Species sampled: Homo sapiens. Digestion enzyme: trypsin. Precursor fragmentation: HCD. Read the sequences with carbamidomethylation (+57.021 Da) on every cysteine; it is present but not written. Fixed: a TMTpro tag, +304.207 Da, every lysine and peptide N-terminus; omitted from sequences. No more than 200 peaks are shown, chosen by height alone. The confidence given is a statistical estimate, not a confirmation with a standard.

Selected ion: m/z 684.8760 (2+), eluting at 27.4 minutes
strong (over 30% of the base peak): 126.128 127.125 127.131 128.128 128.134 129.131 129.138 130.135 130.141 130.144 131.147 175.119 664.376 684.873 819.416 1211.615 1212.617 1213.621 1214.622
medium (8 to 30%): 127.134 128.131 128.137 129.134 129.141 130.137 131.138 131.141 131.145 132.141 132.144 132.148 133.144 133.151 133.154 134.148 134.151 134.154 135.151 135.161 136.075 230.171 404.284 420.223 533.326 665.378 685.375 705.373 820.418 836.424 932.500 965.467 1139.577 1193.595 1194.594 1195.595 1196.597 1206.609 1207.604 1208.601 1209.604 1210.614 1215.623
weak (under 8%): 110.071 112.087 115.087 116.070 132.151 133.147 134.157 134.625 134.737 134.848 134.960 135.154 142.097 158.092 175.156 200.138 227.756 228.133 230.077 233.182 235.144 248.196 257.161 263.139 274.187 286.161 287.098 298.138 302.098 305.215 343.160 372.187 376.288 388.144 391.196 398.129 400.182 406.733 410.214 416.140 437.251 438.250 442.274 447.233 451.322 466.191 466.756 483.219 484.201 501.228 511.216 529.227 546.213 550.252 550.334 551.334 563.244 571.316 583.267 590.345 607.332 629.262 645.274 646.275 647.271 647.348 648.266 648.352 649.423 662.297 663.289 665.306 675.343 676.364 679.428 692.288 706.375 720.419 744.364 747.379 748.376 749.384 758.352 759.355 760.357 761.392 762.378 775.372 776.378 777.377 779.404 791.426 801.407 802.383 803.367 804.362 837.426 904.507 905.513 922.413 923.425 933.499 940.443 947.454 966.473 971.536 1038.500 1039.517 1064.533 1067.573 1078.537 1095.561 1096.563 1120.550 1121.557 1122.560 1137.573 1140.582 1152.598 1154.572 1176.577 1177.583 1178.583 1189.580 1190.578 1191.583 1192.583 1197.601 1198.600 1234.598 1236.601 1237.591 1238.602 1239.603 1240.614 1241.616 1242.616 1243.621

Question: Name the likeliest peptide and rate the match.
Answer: VEGDNIYVR
Conf.: 99%

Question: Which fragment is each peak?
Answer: 112.087 -> immonium R-NH3 | 126.128 -> reporter ion | 127.125 -> reporter ion | 127.131 -> reporter ion | 127.134 -> reporter ion | 128.128 -> reporter ion | 128.131 -> reporter ion | 128.134 -> reporter ion | 128.137 -> reporter ion | 129.131 -> reporter ion | 129.134 -> reporter ion | 129.138 -> reporter ion | 129.141 -> reporter ion | 130.135 -> reporter ion | 130.137 -> reporter ion | 130.141 -> reporter ion | 130.144 -> reporter ion | 131.138 -> reporter ion | 131.141 -> reporter ion | 131.145 -> reporter ion | 131.147 -> reporter ion | 132.141 -> reporter ion | 132.144 -> reporter ion | 132.148 -> reporter ion | 132.151 -> reporter ion | 133.144 -> reporter ion | 133.147 -> reporter ion | 133.151 -> reporter ion | 133.154 -> reporter ion | 134.148 -> reporter ion | 134.151 -> reporter ion | 134.154 -> reporter ion | 134.157 -> reporter ion | 135.151 -> reporter ion | 135.154 -> reporter ion | 135.161 -> reporter ion | 136.075 -> immonium Y | 158.092 -> y1-NH3 | 175.119 -> y1 | 257.161 -> y2-NH3 | 274.187 -> y2 | 287.098 -> GDN internal | 302.098 -> EGD internal | 305.215 -> intact tag | 343.160 -> DNI internal | 376.288 -> a1 | 391.196 -> NIY internal | 400.182 -> GDNI internal | 404.284 -> b1 | 416.140 -> EGDN internal | 420.223 -> y3-NH3 | 437.251 -> y3 | 438.250 -> y3 M+1 | 533.326 -> b2 | 550.334 -> y4 | 551.334 -> y4 M+1 | 590.345 -> b3 | 647.348 -> y5-NH3 | 648.352 -> y5-NH3 M+1 | 664.376 -> y5 | 665.378 -> y5 M+1 | 676.364 -> parent-NH3²⁺ | 684.873 -> parent²⁺ | 685.375 -> parent²⁺ M+1 | 705.373 -> b4 | 706.375 -> b4 M+1 | 761.392 -> y6-H2O | 762.378 -> y6-NH3 | 779.404 -> y6 | 791.426 -> a5 | 801.407 -> b5-H2O | 802.383 -> b5-NH3 | 819.416 -> b5 | 820.418 -> b5 M+1 | 836.424 -> y7 | 837.426 -> y7 M+1 | 904.507 -> a6 | 905.513 -> a6 M+1 | 932.500 -> b6 | 933.499 -> b6 M+1 | 947.454 -> y8-H2O | 965.467 -> y8 | 966.473 -> y8 M+1 | 1067.573 -> a7 | 1078.537 -> b7-NH3 | 1095.561 -> b7 | 1096.563 -> b7 M+1